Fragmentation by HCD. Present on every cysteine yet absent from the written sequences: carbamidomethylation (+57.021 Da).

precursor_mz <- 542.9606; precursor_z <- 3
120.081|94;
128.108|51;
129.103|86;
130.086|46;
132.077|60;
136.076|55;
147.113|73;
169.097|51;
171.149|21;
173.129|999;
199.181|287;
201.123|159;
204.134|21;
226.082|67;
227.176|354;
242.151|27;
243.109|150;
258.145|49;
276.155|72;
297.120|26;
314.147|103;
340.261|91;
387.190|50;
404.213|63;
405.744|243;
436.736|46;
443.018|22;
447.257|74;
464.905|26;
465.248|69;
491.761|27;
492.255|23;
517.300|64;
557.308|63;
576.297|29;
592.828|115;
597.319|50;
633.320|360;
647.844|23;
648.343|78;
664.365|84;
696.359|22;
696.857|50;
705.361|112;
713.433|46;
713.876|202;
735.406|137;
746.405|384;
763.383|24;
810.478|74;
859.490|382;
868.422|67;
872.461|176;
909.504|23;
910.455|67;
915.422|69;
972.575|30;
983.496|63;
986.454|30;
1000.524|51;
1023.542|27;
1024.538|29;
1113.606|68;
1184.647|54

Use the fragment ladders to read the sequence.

From precursor m/z 542.9606 and charge 3+, the neutral mass comes to 1625.860 Da.

The y ladder begins at 19.018 (water plus a proton) and is read from the C-terminus:
y1 147.113: +128.095 = K
y2 276.155: +129.042 = E
y3 404.213: +128.058 = Q
y4 517.300: +113.087 = L/I
y5 664.365: +147.065 = F
y6 735.406: +71.041 = A
y7 872.461: +137.055 = H
y8 1000.524: +128.063 = Q
y9 1113.606: +113.082 = L/I
y10 1184.647: +71.041 = A
From the end of the y ladder to the whole peptide (MH+): 442.22 = a gap of unknown composition

Result: [gap 442.22]ALQHAFLQEK, incomplete where a mass is shown. Leu and Ile weigh the same, so both are written L.

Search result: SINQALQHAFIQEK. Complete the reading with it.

SINQ accounts for the 442.22 gap (calc. 442.218).
Total: 1625.853 Da calculated, 1625.860 Da from the precursor.

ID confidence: 0.99
Fragment assignments: F immonium at 120.08 | y1-18 at 129.10 | y1-17 at 130.09 | y1 at 147.11 | a2 at 173.13 | b2 at 201.12 | internal-LQ at 242.15 | internal-NQ at 243.11 | y2-18 at 258.15 | y2 at 276.16 | internal-NQA at 314.15 | y3-17 at 387.19 | y3 at 404.21 | y7^2 at 436.74 | y8-18^2 at 491.76 | y8-17^2 at 492.26 | y4 at 517.30 | y9^2 at 557.31 | y10^2 at 592.83 | y11-18^2 at 647.84 | y11-17^2 at 648.34 | y5 at 664.37 | y12-17^2 at 705.36 | y12^2 at 713.88 | y6 at 735.41 | y7 at 872.46 | y8-17 at 983.50 | y8 at 1000.52 | y9 at 1113.61 | y10 at 1184.65